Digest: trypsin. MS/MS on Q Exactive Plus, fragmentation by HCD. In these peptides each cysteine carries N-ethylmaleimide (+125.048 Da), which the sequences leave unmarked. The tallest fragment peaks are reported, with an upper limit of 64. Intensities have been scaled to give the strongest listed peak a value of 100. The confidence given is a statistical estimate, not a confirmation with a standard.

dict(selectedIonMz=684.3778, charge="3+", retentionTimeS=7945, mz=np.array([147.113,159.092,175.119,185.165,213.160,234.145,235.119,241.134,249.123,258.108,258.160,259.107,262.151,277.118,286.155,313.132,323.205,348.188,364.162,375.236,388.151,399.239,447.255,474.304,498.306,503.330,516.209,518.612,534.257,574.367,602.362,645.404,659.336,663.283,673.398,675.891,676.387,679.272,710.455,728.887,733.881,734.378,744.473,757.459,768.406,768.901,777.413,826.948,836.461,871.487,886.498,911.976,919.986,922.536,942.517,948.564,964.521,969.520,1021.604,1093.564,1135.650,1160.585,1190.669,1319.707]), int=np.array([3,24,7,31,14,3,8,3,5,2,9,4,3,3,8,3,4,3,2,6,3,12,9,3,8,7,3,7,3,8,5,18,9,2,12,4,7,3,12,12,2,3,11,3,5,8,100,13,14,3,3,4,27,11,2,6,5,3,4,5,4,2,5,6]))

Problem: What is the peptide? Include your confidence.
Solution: LVWVPHENQGFVAASIKR
ID confidence: very strong, 99%

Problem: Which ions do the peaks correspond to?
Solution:
777.41  y14++
185.17  a2
919.99  y16++
159.09  immonium W
645.40  y6
213.16  b2
826.95  y15++
399.24  b3
728.89  y13++
744.47  y7
258.16  int. VW-CO
574.37  y5
235.12  int. PH
498.31  b4
286.16  int. VW
768.90  y14-NH3++
503.33  y4
175.12  y1
948.56  y9
1319.71  y12
768.41  y14-H2O++
1190.67  y11
323.21  y6++
969.52  y17++
663.28  int. PHENQG
364.16  int. PHE
1160.59  b10

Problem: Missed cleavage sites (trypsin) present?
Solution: The peptide has 1, after K17.